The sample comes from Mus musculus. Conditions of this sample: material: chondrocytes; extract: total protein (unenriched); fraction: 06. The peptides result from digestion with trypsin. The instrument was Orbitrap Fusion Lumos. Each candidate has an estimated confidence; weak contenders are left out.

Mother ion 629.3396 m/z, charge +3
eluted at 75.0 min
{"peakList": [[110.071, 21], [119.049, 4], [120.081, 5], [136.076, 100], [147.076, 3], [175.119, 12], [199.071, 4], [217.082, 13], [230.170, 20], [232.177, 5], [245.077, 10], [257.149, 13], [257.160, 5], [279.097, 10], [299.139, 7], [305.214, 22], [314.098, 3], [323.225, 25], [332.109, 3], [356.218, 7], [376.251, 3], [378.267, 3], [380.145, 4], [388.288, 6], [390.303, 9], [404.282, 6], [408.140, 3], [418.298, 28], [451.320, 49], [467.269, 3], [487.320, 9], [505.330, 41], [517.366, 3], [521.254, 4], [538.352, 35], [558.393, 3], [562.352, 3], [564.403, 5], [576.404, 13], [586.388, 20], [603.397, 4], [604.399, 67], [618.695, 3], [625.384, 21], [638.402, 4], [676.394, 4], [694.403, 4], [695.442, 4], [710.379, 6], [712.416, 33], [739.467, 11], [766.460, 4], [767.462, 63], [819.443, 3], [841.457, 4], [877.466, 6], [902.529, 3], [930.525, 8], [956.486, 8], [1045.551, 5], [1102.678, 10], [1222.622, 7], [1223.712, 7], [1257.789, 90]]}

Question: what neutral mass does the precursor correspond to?
It comes to 1884.997 Da, via (m/z − 1.00728) × 3.

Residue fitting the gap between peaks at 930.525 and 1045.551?
Observed 115.026, residue mass 115.027, matched to asparagine (N) with deamidation.

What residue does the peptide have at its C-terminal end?
Lysine (K)

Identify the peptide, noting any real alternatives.
(tmtpro)-ISVYYN(deam)ESSSK(tmtpro)
How sure: 0.99

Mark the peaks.
136.076 Y immonium | 199.071 int. ES-18 | 217.082 int. ES | 245.077 int. N(deam)E | 279.097 int. YN(deam) | 305.214 whole tag | 314.098 int. N(deam)ES-18 | 332.109 int. N(deam)ES | 390.303 a1 | 408.140 int. YN(deam)E | 418.298 b1 | 451.320 y1 | 487.320 b2-18 | 505.330 b2 | 538.352 y2 | 576.404 a3 | 586.388 b3-18 | 604.399 b3 | 625.384 y3 | 694.403 y4-18 | 712.416 y4 | 739.467 a4 | 767.462 b4 | 841.457 y5 | 902.529 a5 | 930.525 b5 | 956.486 y6 | 1045.551 b6

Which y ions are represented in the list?
y1, y2, y3, y4, y5 and y6.

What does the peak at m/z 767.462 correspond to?
What appears at m/z 767.462 is b4, namely the first 4 residues (ISVY), charge 1+.

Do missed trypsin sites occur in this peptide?
The peptide contains none.